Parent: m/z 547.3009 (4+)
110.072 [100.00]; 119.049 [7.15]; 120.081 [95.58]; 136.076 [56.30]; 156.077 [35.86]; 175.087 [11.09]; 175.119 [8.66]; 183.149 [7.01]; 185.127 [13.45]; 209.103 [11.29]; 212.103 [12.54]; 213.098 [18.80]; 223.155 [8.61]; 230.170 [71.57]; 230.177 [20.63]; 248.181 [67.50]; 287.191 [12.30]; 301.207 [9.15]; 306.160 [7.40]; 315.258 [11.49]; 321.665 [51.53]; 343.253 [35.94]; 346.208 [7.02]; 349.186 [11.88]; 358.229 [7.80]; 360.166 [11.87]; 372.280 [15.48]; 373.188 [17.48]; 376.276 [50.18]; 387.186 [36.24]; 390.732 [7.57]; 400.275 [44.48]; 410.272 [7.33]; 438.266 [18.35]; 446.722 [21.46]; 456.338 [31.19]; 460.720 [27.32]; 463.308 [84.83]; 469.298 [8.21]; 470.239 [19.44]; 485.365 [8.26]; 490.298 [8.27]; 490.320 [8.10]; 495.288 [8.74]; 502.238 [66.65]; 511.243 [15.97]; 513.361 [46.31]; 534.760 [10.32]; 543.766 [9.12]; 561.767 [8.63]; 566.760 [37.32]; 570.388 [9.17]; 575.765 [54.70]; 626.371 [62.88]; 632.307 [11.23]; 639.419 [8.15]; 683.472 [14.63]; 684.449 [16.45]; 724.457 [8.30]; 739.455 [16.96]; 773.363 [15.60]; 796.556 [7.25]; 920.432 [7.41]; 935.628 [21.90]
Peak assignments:
110.072	imm H
120.081	imm F
136.076	imm Y
185.127	LA internal
223.155	y2-H2O++
230.170	cleaved tag
301.207	b1
321.665	b4++
376.276	y1
387.186	b5++
410.272	a2
438.266	b2
460.720	b6++
463.308	y2
502.238	b7-H2O++
511.243	b7++
566.760	b8-H2O++
575.765	b8++
626.371	y3
632.307	b9++
739.455	y4
773.363	b5
920.432	b6
Top candidate: (+229.16)-AHM(+15.99)GMFTELAILYSK(+229.16), strong, 95%
PTMs: a TMT 6/10/11-plex tag on the N-terminus, oxidation on M3 and a TMT 6/10/11-plex tag on K15 | Formula: C94[13C]8H162N20[15N]2O26S2 | Calculated monoisotopic mass: 2185.1681 Da | Share of listed intensity explained: 58% | Bonds covered: 12 of 14 | Measured neutral mass: 2185.174 Da | Residues the ladder does not order: M3-G4, A10-I11

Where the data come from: Taxon: Homo sapiens. Digestion protease: trypsin. Mass spectrometer Q Exactive HF, fragmentation HCD.